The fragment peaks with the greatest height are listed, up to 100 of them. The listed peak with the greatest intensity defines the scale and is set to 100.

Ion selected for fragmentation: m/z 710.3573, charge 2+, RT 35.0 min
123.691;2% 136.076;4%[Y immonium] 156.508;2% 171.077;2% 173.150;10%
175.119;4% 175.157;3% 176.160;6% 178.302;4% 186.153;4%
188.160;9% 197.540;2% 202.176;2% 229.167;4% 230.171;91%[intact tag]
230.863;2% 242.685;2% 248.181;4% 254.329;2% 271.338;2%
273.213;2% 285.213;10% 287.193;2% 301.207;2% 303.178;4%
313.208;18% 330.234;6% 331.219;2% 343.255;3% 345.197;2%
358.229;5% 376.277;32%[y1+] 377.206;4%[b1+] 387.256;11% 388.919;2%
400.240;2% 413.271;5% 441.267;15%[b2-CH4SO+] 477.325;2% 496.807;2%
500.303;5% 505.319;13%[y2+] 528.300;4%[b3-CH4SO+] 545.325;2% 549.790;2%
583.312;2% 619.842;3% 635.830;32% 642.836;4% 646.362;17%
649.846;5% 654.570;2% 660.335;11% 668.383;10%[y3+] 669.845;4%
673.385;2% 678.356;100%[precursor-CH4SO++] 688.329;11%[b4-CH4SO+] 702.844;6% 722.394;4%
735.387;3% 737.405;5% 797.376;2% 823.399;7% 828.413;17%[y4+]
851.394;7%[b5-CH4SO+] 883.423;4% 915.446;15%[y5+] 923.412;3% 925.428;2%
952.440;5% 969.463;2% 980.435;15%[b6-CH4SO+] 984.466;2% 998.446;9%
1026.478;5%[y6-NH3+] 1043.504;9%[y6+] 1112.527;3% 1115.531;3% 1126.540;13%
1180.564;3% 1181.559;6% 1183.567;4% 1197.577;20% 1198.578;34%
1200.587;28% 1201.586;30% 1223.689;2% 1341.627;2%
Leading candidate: (+229.16)-M(+15.99)QSC(+57.02)YEK(+229.16) 0.90
PTMs: a TMT 6/10/11-plex tag on the N-terminus, oxidation on M1, carbamidomethylation on C4 and a TMT 6/10/11-plex tag on K7 | Protein: Protein Niban 2 (Niban2, Q8R1F1) | Position in protein: 402-408 | Neutral mass: 1418.700 Da

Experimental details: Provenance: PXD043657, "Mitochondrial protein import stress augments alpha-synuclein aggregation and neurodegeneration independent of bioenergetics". The material is from Mus musculus. Sample conditions: material: spinal cord, Triton X-100 insoluble fraction; extract: 0.5% Triton X-100 insoluble fraction. The proteins were cleaved with trypsin. Acquired on Orbitrap Fusion Lumos.